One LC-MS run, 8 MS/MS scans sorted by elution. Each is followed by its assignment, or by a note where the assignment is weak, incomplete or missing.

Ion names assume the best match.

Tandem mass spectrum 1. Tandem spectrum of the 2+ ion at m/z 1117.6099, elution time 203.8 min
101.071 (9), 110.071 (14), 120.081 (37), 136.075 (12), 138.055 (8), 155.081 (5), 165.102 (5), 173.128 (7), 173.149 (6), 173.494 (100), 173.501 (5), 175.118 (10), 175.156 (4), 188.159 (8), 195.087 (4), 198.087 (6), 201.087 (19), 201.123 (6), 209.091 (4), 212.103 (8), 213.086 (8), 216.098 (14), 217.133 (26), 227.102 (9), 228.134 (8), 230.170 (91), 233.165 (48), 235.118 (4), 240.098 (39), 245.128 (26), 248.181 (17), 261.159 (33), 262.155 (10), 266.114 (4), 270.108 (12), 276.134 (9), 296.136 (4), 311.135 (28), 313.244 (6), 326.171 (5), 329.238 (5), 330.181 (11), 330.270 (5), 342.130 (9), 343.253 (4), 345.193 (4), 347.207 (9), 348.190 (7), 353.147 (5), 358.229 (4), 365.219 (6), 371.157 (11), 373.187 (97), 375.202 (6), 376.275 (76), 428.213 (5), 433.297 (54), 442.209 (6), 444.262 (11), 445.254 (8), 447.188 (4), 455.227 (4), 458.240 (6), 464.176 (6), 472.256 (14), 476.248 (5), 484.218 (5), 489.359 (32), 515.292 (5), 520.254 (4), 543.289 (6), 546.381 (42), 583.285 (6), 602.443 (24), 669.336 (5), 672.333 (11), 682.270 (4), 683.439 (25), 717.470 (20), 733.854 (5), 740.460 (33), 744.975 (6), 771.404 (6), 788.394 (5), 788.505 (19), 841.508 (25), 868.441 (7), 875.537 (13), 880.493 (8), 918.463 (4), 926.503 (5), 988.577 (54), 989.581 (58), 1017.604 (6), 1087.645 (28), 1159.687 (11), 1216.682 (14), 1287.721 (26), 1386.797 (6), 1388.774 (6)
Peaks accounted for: 376.275: y1; 433.297: y2; 546.381: y3; 683.439: y4; 740.460: y5; 841.508: y6; 988.577: y7; 1087.645: y8; 1216.682: y9; 1287.721: y10; 1386.797: y11; 261.159: b2; 348.190: b3; 476.248: b4; 330.181: b3-H2O; 458.240: b4-H2O; 233.165: a2; 296.136: internal TGH; 373.187: internal QPF; 375.202: internal FQV; 428.213: internal QVAE; 472.256: internal PFQV; 543.289: internal PFQVA; 672.333: internal PFQVAE; 101.071: Imm-Q; 110.071: Imm-H; 120.081: Imm-F; 230.170: tag ion; 989.581: y7 iso1
Match: FLSQPFQVAEVFTGHLGK(+229.16)
P(correct): 99%

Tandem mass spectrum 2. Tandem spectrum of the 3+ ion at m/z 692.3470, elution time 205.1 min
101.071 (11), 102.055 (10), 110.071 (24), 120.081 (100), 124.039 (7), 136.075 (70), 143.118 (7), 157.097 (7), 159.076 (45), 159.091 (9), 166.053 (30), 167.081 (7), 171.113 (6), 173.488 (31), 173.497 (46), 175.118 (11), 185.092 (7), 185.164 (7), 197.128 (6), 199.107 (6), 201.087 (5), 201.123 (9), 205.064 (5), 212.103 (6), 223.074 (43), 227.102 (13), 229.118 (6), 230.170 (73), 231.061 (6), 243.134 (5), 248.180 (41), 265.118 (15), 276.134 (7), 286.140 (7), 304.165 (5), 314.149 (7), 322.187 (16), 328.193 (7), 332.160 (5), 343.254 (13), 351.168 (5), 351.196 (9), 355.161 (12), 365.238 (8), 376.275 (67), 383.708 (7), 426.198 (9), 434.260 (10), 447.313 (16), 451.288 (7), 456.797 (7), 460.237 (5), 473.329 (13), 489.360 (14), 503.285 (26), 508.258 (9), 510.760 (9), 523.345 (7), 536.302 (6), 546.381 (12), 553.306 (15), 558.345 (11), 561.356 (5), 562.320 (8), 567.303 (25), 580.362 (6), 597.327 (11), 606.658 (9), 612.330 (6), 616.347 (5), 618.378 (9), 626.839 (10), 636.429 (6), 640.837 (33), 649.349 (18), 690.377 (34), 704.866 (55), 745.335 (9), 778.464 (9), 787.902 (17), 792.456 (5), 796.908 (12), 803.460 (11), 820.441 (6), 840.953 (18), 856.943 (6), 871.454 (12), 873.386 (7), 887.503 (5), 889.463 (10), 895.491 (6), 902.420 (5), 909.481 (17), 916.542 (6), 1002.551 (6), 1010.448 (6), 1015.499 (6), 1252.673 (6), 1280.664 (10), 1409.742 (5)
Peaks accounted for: 166.053: y1; 223.074: y2; 460.237: b5^2; 510.760: b6^2; 567.303: b7^2; 1280.664: b8; 640.837: b8^2; 704.866: b9^2; 796.908: b11^2; 159.076: y2-CH4SO; 205.064: y2-H2O; 787.902: b11-H2O^2; 1252.673: a8; 314.149: internal PSF-H2O; 332.160: internal PSF; 101.071: Imm-Q; 102.055: Imm-E; 120.081: Imm-F; 230.170: tag ion
Match: (+229.16)-FRC(+57.02)PETLFQPSFIGM(+15.99)
P(correct): 99%

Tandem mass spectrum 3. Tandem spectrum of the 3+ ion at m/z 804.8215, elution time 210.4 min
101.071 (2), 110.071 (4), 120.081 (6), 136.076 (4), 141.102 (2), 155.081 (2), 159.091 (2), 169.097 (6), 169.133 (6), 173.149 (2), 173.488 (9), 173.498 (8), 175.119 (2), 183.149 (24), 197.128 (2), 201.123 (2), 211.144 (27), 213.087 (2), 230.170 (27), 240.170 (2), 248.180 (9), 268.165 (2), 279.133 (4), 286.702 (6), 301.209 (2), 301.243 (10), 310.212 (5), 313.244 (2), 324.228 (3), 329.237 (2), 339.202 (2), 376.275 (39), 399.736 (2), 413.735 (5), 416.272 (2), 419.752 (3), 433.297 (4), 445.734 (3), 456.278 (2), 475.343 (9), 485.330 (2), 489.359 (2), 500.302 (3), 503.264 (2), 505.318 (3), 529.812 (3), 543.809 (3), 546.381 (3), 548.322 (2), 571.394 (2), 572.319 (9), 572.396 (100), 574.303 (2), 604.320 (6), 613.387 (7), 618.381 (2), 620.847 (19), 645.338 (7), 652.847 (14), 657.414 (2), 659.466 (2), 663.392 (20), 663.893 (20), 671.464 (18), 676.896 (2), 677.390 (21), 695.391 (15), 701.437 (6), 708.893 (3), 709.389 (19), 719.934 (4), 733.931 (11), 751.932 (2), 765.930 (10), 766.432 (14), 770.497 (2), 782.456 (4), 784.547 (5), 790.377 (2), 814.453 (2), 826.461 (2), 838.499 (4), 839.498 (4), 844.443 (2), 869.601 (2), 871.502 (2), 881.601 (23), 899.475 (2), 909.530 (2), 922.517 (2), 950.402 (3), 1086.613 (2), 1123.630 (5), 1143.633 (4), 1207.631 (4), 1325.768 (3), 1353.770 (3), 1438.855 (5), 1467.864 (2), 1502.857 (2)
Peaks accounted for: 376.275: y1; 475.343: y2; 572.396: y3; 286.702: y3^2; 671.464: y4; 784.547: y5; 881.601: y6; 329.237: b1; 445.734: b5^2; 1207.631: b8; 604.320: b8^2; 652.847: b9^2; 709.389: b10^2; 765.930: b11^2; 814.453: b12^2; 826.461: b5-CH4SO; 1086.613: b7-CH4SO; 1143.633: b8-CH4SO; 1353.770: b10-CH4SO; 301.243: a1; 268.165: internal GPI; 310.212: internal PIV; 324.228: internal PIL; 120.081: Imm-F; 230.170: tag ion; 766.432: b11^2 iso1
Match: (+229.16)-VM(+15.99)REEIFGPILPIVPVK(+229.16) via the M+1 peak
P(correct): 99%

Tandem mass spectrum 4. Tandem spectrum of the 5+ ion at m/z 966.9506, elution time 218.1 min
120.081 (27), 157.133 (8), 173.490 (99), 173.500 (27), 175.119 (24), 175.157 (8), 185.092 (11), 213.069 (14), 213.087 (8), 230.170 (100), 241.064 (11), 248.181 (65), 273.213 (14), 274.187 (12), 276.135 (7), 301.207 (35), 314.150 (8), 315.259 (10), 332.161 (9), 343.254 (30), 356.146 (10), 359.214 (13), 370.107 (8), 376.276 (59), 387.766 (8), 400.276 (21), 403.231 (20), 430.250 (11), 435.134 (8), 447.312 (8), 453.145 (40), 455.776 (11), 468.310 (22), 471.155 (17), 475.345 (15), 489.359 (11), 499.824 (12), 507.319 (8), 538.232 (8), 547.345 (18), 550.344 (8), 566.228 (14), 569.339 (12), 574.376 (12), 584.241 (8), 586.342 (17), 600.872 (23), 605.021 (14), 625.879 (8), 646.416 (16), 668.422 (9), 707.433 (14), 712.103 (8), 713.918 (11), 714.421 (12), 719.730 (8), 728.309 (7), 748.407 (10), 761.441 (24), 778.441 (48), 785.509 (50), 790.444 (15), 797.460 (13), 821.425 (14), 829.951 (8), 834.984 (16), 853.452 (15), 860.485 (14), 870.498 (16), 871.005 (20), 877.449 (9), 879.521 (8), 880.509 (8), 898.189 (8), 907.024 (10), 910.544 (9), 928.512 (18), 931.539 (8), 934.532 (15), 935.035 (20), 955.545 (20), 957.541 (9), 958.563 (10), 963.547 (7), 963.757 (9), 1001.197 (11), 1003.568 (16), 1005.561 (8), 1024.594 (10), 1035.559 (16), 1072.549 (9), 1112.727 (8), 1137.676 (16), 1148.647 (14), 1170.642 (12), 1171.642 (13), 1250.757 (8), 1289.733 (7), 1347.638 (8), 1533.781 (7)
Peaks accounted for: 376.276: y1; 468.310: y4^2; 1137.676: y6; 569.339: y6^2; 1250.757: y7; 625.879: y7^2; 712.103: y13^3; 1289.733: y18^2; 931.539: y20^3; 499.824: b5^2; 550.344: b6^2; 600.872: b7^2; 713.918: b9^2; 778.441: b10^2; 834.984: b11^2; 870.498: b12^2; 934.532: b13^2; 880.509: y12-NH3^2; 230.170: tag ion; 714.421: b9^2 iso1; 871.005: b12^2 iso1; 935.035: b13^2 iso1
Match: (+229.16)-QSK(+229.16)PVTTPEEIAQVATISANGDK(+229.16)EIGNIISDAMK(+229.16)K(+229.16) via the M+1 peak
P(correct): 80%
Also possible: (+229.16)-QSK(+229.16)PVTTPEEIAQVATISAN(+0.98)GDK(+229.16)EIGNIISDAMK(+229.16)K(+229.16) (prob. 5%)

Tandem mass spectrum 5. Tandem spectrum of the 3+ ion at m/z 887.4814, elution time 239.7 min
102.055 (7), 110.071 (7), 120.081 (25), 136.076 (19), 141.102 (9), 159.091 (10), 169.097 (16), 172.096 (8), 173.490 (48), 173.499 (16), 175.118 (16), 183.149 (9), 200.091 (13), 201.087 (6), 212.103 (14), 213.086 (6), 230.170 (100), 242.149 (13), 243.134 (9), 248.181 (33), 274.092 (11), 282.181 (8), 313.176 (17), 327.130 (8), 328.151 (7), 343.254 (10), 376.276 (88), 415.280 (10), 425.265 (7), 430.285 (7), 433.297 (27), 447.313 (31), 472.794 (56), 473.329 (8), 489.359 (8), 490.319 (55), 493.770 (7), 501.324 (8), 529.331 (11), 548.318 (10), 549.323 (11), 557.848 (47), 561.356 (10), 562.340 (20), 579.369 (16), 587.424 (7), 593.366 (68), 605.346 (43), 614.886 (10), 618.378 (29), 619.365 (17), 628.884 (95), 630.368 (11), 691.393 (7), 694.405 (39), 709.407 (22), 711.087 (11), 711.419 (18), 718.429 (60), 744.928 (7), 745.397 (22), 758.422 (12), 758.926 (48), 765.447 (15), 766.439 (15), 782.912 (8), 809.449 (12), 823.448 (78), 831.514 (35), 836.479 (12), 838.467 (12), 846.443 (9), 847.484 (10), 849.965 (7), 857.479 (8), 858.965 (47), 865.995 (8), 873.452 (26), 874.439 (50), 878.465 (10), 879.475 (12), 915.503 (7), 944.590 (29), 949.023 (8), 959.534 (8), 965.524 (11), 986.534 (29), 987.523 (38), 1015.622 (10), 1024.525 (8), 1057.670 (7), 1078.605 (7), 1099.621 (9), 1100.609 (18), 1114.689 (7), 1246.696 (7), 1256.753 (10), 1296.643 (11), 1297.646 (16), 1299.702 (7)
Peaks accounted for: nothing assigned
Match: no peptide assigned

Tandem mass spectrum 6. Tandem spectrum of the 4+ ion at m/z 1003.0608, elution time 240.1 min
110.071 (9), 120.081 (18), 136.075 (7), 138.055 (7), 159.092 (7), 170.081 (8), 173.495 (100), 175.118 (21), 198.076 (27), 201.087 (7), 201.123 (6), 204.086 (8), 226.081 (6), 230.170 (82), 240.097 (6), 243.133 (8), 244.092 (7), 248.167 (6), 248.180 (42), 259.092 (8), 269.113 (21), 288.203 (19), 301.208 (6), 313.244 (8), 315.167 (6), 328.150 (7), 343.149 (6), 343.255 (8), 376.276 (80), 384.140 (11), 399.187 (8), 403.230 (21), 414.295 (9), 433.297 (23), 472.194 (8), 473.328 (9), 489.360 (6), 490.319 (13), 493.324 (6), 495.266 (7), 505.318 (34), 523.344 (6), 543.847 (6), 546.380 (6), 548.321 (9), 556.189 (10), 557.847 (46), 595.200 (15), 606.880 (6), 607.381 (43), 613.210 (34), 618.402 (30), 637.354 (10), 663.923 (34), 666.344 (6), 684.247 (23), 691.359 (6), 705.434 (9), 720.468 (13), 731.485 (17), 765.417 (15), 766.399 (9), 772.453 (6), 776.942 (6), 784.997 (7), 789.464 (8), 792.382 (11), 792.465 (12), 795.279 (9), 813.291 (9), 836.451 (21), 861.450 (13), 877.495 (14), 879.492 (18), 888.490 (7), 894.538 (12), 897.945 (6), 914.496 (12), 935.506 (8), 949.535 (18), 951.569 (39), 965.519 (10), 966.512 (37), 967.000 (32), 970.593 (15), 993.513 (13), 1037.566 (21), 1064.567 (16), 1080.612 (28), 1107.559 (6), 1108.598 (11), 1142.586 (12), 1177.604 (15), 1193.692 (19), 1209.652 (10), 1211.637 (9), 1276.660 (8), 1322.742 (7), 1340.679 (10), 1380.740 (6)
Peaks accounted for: 376.276: y1; 433.297: y2; 548.321: y3; 789.464: y5; 877.495: y12^2; 1107.559: y16^2; 965.519: y22^3; 493.324: b5^2; 557.847: b6^2; 607.381: b7^2; 663.923: b8^2; 720.468: b9^2; 136.075: Imm-Y; 230.170: tag ion
Match: (+229.16)-EK(+229.16)GLVEVIIQNLTEDDK(+229.16)GSYTAQLQDGK(+229.16) via the M+1 peak
P(correct): 75%
Also possible: (+229.16)-EK(+229.16)GLVEVIIQN(+0.98)LTEDDK(+229.16)GSYTAQLQDGK(+229.16) (prob. 10%); (+229.16)-EK(+229.16)GLVEVIIQ(+0.98)NLTEDDK(+229.16)GSYTAQLQDGK(+229.16) (prob. 5%)

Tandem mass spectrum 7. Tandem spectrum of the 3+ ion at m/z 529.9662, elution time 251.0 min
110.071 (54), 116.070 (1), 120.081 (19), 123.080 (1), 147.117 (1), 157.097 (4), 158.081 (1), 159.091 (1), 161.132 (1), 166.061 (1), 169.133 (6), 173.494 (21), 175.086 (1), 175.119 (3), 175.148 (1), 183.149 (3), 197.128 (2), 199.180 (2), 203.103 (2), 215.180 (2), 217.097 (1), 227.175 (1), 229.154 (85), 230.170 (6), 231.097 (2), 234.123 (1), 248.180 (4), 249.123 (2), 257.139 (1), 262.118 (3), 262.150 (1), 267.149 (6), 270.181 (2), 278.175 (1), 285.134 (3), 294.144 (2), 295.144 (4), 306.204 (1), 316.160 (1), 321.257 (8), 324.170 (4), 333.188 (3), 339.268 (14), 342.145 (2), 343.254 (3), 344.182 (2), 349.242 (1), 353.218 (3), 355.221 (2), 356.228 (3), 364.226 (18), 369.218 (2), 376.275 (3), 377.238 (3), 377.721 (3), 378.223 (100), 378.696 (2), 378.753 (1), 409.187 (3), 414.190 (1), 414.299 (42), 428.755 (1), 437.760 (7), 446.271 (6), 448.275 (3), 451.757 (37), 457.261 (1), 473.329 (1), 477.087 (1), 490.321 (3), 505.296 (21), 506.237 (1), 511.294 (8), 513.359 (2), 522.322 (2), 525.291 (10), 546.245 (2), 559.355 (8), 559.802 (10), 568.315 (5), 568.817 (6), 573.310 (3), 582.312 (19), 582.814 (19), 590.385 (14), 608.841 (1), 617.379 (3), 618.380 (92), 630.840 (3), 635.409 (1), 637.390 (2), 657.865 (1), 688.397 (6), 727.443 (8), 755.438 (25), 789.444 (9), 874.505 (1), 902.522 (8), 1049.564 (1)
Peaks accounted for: 229.154: y2; 377.238: b1; 448.275: b2; 505.296: b3; 618.380: b4; 755.438: b5; 378.223: b5^2; 451.757: b6^2; 525.291: b7^2; 582.312: b8^2; 630.840: b9^2; 369.218: b5-H2O^2; 573.310: b8-H2O^2; 349.242: a1; 590.385: a4; 727.443: a5; 169.133: internal PV-CO; 197.128: internal PV; 234.123: internal FN-CO; 257.139: internal HF-CO; 262.118: internal FN; 267.149: internal FF-CO; 285.134: internal HF; 295.144: internal FF; 409.187: internal FFN; 506.237: internal FFNP; 546.245: internal HFFN; 110.071: Imm-H; 120.081: Imm-F; 230.170: tag ion; 582.814: b8^2 iso1
Match: (+229.16)-FAGLHFFNPVPL
P(correct): 99%

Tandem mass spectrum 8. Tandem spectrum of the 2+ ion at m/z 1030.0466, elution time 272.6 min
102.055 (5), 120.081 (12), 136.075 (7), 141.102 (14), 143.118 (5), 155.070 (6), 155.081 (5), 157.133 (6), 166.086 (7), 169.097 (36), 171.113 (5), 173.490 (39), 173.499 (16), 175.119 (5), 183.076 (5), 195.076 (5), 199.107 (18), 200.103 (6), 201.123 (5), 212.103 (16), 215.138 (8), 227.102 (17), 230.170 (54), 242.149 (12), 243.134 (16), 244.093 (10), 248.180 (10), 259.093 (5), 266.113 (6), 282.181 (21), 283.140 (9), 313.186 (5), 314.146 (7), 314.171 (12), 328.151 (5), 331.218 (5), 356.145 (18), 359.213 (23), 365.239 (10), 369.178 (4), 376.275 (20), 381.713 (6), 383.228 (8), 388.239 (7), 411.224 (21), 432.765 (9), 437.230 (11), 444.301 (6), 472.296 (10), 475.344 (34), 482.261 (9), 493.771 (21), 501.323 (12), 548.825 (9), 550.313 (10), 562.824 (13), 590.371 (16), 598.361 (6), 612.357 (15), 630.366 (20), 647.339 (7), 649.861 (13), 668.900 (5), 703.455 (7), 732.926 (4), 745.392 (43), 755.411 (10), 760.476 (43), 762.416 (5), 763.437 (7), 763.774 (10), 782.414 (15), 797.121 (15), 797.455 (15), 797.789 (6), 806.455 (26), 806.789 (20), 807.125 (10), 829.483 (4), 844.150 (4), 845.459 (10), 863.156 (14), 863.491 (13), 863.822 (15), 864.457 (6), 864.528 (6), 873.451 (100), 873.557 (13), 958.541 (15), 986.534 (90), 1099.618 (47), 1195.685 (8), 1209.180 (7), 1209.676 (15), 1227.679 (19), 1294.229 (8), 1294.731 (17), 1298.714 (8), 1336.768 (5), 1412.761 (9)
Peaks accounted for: 166.086: y1; 647.339: y6; 388.239: b2; 501.323: b3; 630.366: b4; 745.392: b5; 873.451: b6; 986.534: b7; 1099.618: b8; 1227.679: b9; 1298.714: b10; 1412.761: b11; 612.357: b4-H2O; 1209.676: b9-H2O; 845.459: a6; 958.541: a7; 282.181: internal PAL; 283.140: internal ANP; 313.186: internal IQA; 314.146: internal QAN; 314.171: internal ALE; 411.224: internal PALE; 482.261: internal PALEA; 102.055: Imm-E; 120.081: Imm-F; 230.170: tag ion
Match: (+229.16)-GTLEDQIIQANPALEAF
P(correct): 98%

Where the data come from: This sample is of Sus scrofa domesticus origin. Sample details: strain: Large White; material: myocardial tissue. Digested with trypsin. Precursors were fragmented using HCD; instrument: Orbitrap Fusion.